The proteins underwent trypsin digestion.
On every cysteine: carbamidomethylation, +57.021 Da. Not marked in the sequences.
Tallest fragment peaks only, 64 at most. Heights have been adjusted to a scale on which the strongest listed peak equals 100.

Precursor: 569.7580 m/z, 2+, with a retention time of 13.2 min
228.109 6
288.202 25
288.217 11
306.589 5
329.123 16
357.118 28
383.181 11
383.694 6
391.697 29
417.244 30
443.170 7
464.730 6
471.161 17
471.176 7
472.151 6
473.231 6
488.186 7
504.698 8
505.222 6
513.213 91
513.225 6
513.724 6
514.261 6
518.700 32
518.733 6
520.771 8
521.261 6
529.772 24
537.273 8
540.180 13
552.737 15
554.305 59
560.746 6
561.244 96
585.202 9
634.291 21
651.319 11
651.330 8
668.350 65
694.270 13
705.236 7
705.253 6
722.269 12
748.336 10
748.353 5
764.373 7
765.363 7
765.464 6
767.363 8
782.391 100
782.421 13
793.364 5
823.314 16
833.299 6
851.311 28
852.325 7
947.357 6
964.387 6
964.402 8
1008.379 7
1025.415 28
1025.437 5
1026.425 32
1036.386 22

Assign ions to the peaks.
{"288.202": "y2", "329.123": "a2", "357.118": "b2", "383.181": "y6-NH3++", "391.697": "y6++", "417.244": "y3", "443.170": "a3", "471.161": "b3", "504.698": "y7-NH3++", "513.213": "y7++", "520.771": "precursor-H3PO4++", "537.273": "y4-NH3", "554.305": "y4", "560.746": "precursor-H2O++", "561.244": "precursor-NH3++", "585.202": "b4", "651.319": "y5-NH3", "668.350": "y5", "694.270": "a5", "705.236": "b5-NH3", "722.269": "b5", "764.373": "y6-H2O", "765.363": "y6-NH3", "782.391": "y6", "823.314": "a6", "833.299": "b6-H2O", "851.311": "b6", "947.357": "b7-NH3", "964.387": "b7", "1008.379": "y7-NH3", "1025.415": "y7", "1026.425": "y7 M+1"}

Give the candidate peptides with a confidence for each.
LY[+79.9663]NNHEIR
Certainty: 99%

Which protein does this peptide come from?
Heterogeneous nuclear ribonucleoprotein Q (SYNCRIP, O60506), residues 222 to 229.

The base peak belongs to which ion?
The identity of the m/z 782.391 peak is y6: the last 6 residues (NNHEIR), charge 1+.

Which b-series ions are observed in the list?
b2, b3, b4, b5, b6 and b7.